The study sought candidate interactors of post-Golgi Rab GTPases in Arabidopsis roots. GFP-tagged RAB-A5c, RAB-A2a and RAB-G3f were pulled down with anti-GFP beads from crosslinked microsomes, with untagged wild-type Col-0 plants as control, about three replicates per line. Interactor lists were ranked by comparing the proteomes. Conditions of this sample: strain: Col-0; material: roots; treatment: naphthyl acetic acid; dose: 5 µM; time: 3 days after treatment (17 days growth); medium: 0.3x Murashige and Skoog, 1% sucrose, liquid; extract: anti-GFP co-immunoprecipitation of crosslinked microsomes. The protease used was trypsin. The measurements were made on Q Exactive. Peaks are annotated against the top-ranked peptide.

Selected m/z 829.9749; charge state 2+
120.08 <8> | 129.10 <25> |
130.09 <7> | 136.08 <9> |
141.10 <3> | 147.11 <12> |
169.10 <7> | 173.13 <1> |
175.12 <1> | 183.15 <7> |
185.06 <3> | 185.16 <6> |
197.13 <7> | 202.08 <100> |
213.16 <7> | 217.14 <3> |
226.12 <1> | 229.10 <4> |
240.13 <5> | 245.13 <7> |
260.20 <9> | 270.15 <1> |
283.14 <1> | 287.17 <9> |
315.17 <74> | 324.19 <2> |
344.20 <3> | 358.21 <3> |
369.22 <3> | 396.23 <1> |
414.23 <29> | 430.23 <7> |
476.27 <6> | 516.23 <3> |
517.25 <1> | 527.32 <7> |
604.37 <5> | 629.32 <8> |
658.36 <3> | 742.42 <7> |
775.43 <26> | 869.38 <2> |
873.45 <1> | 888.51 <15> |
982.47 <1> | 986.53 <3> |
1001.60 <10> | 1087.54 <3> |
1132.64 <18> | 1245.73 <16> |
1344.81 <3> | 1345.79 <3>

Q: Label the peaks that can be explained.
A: 147.11 [y1 +K] | 260.20 [y2 +L] | 476.27 [y4 +TD] | 604.37 [y5 +K] | 775.43 [y7 +GN] | 888.51 [y8 +I] | 1001.60 [y9 +L] | 1132.64 [y10 +M] | 1245.73 [y11 +I] | 202.08 [b2 +SN] | 315.17 [b3 +I] | 414.23 [b4 +V] | 527.32 [b5 +I] | 658.36 [b6 +M] | 129.10 [y1-H2O] | 130.09 [y1-NH3] | 185.06 [b2-NH3] | 396.23 [b4-H2O] | 287.17 [a3] | 185.16 [internal IV-CO] | 213.16 [internal IV] | 217.14 [internal IM-CO] | 245.13 [internal IM] | 344.20 [internal VIM] | 358.21 [internal IML]

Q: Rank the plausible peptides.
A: SNIVIMLIGNKTDLK, secure, 99%

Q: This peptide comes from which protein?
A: Ras-related protein RABA2a (RABA2A, O04486), residues 116 to 130 (other genes whose proteins hold it: 1).

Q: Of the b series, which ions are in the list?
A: b2, b3, b4, b5 and b6.

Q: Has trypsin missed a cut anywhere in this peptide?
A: Yes; the enzyme missed 1, after K11.

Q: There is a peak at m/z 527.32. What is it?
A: That peak, m/z 527.32, is b5: the first 5 residues (SNIVI), charge 1+.